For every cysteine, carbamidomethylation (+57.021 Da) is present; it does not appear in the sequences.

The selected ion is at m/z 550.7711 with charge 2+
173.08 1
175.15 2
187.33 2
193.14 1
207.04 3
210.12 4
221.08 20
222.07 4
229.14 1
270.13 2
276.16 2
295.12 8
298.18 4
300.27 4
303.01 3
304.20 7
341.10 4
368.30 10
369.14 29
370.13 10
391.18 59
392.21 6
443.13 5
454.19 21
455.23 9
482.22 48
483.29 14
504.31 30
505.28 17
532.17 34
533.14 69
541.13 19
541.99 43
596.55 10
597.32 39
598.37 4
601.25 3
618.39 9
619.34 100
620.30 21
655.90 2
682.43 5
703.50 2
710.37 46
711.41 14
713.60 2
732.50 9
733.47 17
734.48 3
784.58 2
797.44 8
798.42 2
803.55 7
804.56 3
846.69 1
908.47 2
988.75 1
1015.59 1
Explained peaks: y1 +R = 175.15, y2 +E = 304.20, y3 +S = 391.18, y4 +I = 504.31, y5 +D = 619.34, y6 +L = 732.50, y7 +A = 803.55, b2 +[Gln->pyro-Glu]-QW = 298.18, b3 +A = 369.14, b4 +L = 482.22, b5 +D = 597.32, b6 +I = 710.37, b7 +S = 797.44, y5-H2O = 601.25, b8-H2O = 908.47, a2 = 270.13, a3 = 341.10, a6 = 682.43, prec-H2O++ = 541.99, b3 13C = 370.13, y3 13C = 392.21, b4 13C = 483.29, b5 13C = 598.37, y5 13C = 620.30, b6 13C = 711.41, b7 13C = 798.42, y7 13C = 804.56
Leading candidate: [Gln->pyro-Glu]-QWALDISER, probability 99%
PTMs: cyclisation to pyroglutamate on the N-terminus; Precursor mass error: -2.0 ppm; Share of listed intensity explained: 64%; Bonds covered: 7 of 8; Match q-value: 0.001; Neutral mass: 1099.528 Da; Order taken from the database: Q1-W2

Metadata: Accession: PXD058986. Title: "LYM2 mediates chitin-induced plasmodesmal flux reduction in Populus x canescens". Sample organism: Populus tremula x Populus alba. Digestion was done with trypsin. Instrument: LTQ Orbitrap Velos. The fragment scans are low resolution (about ±0.5 m/z).